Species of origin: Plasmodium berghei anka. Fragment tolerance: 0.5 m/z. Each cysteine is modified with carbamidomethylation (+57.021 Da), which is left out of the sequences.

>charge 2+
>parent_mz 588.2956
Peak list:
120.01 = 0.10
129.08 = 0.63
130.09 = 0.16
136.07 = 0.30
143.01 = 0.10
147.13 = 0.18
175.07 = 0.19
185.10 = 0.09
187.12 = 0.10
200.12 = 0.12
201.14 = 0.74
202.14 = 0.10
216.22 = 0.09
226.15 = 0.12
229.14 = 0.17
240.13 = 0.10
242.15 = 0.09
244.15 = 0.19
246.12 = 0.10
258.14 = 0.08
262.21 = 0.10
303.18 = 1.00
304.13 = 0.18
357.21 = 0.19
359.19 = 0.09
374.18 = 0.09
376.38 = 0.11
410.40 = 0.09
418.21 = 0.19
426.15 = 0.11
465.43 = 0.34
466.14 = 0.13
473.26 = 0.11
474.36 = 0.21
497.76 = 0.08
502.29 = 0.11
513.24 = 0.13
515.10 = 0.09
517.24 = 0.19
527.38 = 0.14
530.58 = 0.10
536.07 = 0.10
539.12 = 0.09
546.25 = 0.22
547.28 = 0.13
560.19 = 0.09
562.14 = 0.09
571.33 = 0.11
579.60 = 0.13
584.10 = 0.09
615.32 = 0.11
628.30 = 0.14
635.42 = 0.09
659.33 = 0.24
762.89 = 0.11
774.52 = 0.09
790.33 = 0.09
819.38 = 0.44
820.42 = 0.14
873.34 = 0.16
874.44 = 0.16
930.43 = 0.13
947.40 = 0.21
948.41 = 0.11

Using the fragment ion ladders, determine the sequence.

Charge 2+ and m/z 588.2956 put the neutral mass of the precursor at 1174.577 Da.

y series, C-terminal end first, starting from the mass of water plus a proton (19.018):
y1 175.07: +156.05 = R
y2 303.18: +128.11 = K/Q
y3 418.21: +115.03 = D
y4 546.25: +128.04 = K/Q
y5 659.33: +113.08 = L/I
y6 819.38: +160.05 = C(+57.02)
y7 947.40: +128.02 = K/Q
Interval from the last y ion to the full peptide (MH+): 228.18 = perhaps D + L/I, or E + V, or M + P, or N + N (order unknown)

The b ions, taken from the N-terminus, build up from a proton (1.007):
b2 229.14: +228.13 = perhaps D + L/I, or E + V, or M + P, or N + N (order unknown)
b3 357.21: +128.07 = K/Q
b4 517.24: +160.03 = C(+57.02)
b ion 873.34: +356.10 = an open gap
Last b ion to whole peptide (MH+, less water): 284.23 = perhaps F + H, or H + M(+15.99), or K/Q + R (order unknown)

Putting the steps together: [228.13](K/Q)CL(K/Q)D(K/Q)R. This is not a full sequence. Read L as L or I.

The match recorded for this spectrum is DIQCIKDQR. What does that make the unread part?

Gap 228.13 -> DI (228.111)
Peptide mass: 1174.576 Da (calculated).

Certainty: almost certain, 99%
Fragment ions: {"175.07": "y1+", "201.14": "a2+", "229.14": "b2+", "303.18": "y2+", "357.21": "b3+", "410.40": "y6++", "418.21": "y3+", "465.43": "y7-H2O++", "474.36": "y7++", "517.24": "b4+", "546.25": "y4+", "659.33": "y5+", "819.38": "y6+", "820.42": "y6+ isotope", "873.34": "b7+", "930.43": "y7-NH3+", "947.40": "y7+", "948.41": "y7+ isotope"}